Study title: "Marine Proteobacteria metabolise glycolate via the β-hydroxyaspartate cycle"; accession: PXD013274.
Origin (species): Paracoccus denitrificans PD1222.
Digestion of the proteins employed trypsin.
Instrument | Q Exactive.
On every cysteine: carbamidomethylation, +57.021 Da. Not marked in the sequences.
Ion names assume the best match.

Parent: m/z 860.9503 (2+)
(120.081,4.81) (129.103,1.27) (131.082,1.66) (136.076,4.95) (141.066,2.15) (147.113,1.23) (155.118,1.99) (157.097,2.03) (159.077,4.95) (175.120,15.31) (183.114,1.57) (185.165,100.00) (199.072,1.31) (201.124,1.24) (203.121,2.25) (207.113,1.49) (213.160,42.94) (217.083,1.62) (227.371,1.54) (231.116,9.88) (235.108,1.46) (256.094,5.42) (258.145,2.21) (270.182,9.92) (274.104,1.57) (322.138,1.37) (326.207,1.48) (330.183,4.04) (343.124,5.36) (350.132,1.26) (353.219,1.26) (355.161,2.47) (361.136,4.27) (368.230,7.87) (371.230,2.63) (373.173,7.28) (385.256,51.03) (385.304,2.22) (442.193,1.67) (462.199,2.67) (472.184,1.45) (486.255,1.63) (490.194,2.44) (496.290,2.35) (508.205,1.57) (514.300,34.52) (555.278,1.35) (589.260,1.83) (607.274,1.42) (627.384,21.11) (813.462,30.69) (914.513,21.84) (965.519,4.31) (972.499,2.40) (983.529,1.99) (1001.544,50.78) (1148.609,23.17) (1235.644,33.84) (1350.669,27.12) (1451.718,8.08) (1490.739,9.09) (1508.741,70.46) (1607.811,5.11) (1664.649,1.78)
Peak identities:
| m/z | ion |
|---|---|
| 175.12 | y_1+ +R |
| 385.26 | y_3+ +PL |
| 514.30 | y_4+ +E |
| 627.38 | y_5+ +I |
| 813.46 | y_6+ +W |
| 914.51 | y_7+ +T |
| 1001.54 | y_8+ +S |
| 1148.61 | y_9+ +F |
| 1235.64 | y_10+ +S |
| 1350.67 | y_11+ +D |
| 1451.72 | y_12+ +T |
| 1508.74 | y_13+ +G |
| 1607.81 | y_14+ +V |
| 213.16 | b_2+ +IV |
| 270.18 | b_3+ +G |
| 371.23 | b_4+ +T |
| 486.26 | b_5+ +D |
| 368.23 | y_3-NH3+ |
| 496.29 | y_4-H2O+ |
| 983.53 | y_8-H2O+ |
| 1490.74 | y_13-H2O+ |
| 353.22 | b_4-H2O+ |
| 555.28 | b_6-H2O+ |
| 185.17 | a_2+ |
| 129.10 | int(VG-CO) |
| 131.08 | int(GT-CO) |
| 141.07 | int(GT-H2O) |
| 157.10 | int(VG) |
| 159.08 | int(GT) |
| 199.07 | int(TD-H2O) |
| 207.11 | int(SF-CO) |
| 217.08 | int(TD) |
| 235.11 | int(SF) |
| 256.09 | int(GTD-H2O) |
| 258.15 | int(VGT) |
| 274.10 | int(GTD) |
| 322.14 | int(SFS) |
| 350.13 | int(DSF) |
| 361.14 | int(GTDS) |
| 373.17 | int(VGTD) |
| 120.08 | F immonium |
Leading candidate: IVGTDSFSTWIEPLR
Confidence: secure
Alternative assignments: none in contention
Elemental formula: C79H121N19O24
Precursor error: +1.7 ppm
Protein: Chromosomal replication initiator protein DnaA (dnaA, A1B5X3)
Taxon: Paracoccus denitrificans